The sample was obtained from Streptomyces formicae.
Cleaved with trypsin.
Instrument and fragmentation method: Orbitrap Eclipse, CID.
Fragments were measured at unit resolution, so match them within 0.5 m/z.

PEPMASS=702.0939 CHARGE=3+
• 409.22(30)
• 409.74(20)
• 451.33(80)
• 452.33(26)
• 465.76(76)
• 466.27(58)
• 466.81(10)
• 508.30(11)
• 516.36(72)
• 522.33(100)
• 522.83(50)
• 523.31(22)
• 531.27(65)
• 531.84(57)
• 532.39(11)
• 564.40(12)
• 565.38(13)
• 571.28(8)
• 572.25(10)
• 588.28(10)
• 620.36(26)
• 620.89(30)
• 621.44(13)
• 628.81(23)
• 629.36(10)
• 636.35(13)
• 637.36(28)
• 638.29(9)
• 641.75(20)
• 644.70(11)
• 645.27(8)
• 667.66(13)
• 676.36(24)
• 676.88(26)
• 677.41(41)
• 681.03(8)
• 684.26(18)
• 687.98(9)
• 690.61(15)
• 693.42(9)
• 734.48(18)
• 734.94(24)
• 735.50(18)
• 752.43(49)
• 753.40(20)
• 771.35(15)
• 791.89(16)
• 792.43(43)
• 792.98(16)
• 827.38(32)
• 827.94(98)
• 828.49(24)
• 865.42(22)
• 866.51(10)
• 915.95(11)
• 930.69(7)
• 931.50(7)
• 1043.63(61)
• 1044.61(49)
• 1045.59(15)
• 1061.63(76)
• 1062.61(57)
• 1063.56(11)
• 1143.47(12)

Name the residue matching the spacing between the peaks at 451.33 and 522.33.
Observed 71.00, residue mass 71.04, matched to alanine (A).

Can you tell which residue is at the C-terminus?
K = lysine.

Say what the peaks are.
522.33 is y2 | 827.94 is b12²⁺ | 451.33 is y1 | 465.76 is b5²⁺ | 1061.63 is y7 | 531.27 is y7²⁺ | 1043.63 is b6 | 1062.61 is y7+i | 522.83 is b6²⁺ | 752.43 is y4 | 1044.61 is b6+i | 792.43 is b11²⁺ | 677.41 is b9²⁺ | 409.22 is b4²⁺ | 637.36 is y3 | 620.36 is b8²⁺ or y3-NH3 | 452.33 is y1+i | 734.94 is b10²⁺ | 865.42 is y5 | 753.40 is y4+i | 644.70 is y9²⁺ | 866.51 is y5+i | 638.29 is y3+i | 930.69 is b5

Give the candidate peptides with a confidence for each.
(tmtpro)-HLYVLLPVLDDAK(tmtpro) (prob. 0.99)

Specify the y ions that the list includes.
y1, y2, y3, y4, y5, y7 and y9.

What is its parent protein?
Small RNA 2'-O-methyltransferase (KY5_6115, A0A291QI62), residues 214 to 226.